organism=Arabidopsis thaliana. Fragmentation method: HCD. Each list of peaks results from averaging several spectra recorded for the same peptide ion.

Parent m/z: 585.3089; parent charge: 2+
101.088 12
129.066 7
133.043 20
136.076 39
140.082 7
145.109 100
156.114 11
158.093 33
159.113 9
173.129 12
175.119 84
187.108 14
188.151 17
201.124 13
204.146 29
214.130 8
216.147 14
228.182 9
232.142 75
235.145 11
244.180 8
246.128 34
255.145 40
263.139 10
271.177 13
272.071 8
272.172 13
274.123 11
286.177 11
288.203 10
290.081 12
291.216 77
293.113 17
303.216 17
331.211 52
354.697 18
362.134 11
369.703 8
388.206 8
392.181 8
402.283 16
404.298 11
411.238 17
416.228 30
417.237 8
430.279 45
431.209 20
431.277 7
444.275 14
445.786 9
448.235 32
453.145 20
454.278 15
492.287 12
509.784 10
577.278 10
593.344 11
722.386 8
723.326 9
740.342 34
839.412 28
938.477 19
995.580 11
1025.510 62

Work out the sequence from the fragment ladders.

The precursor at m/z 585.3089 with charge 2+ has a neutral mass of 1168.603 Da.

We read the y series from the C-terminus, starting from water plus a proton (19.018):
y1 175.119: +156.101 = R
y2 288.203: +113.084 = L/I
y 448.235: +160.032 = perhaps C + G (order unknown)
y 577.278: +129.043 = E
y 740.342: +163.064 = Y
y 839.412: +99.070 = V
y 938.477: +99.065 = V
Going from the last y ion to the whole peptide (MH+): 231.13 = S with the terminal +144.10

From a start of one proton (1.007), the b ions read from the N-terminal end:
b1 232.142: +231.135 = S with the terminal +144.10
b2 331.211: +99.069 = V
b3 430.279: +99.068 = V
b4 593.344: +163.065 = Y
b5 722.386: +129.042 = E
What is left from the last b ion to MH+ less water: 429.21 = a gap (residues unknown)

These steps get as far as [iTRAQ4plex]-SVVYE(160.032 Da)LR, leaving the gaps open. L stands for leucine or isoleucine, which have the same mass.

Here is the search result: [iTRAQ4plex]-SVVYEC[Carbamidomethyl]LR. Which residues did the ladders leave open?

160.032: C[Carbamidomethyl], 160.031 by calculation
Total: 1168.603 Da calculated, 1168.603 Da from the precursor.

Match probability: 0.99
Ions assigned: 145.109 -> intact tag | 175.119 -> y1 | 232.142 -> b1 | 331.211 -> b2 | 430.279 -> b3 | 136.076 -> imm(Y) | 246.128 -> internal-C[Carbamidomethyl]L-CO | 740.342 -> y5 | 158.093 -> y1-NH3 | 448.235 -> y3 | 204.146 -> a1 | 839.412 -> y6 | 431.209 -> y3-NH3 | 453.145 -> internal-YEC[Carbamidomethyl] | 133.043 -> imm(C(cam)) | 938.477 -> y7 | 303.216 -> a2 | 293.113 -> internal-YE | 402.283 -> a3 | 271.177 -> y2-NH3 | 290.081 -> internal-EC[Carbamidomethyl] | 235.145 -> internal-VY-CO | 593.344 -> b4 | 274.123 -> internal-C[Carbamidomethyl]L | 288.203 -> y2 | 263.139 -> internal-VY | 577.278 -> y4 | 272.071 -> internal-EC[Carbamidomethyl]-H2O | 722.386 -> b5 | 392.181 -> internal-VYE | 431.277 -> b3 M+1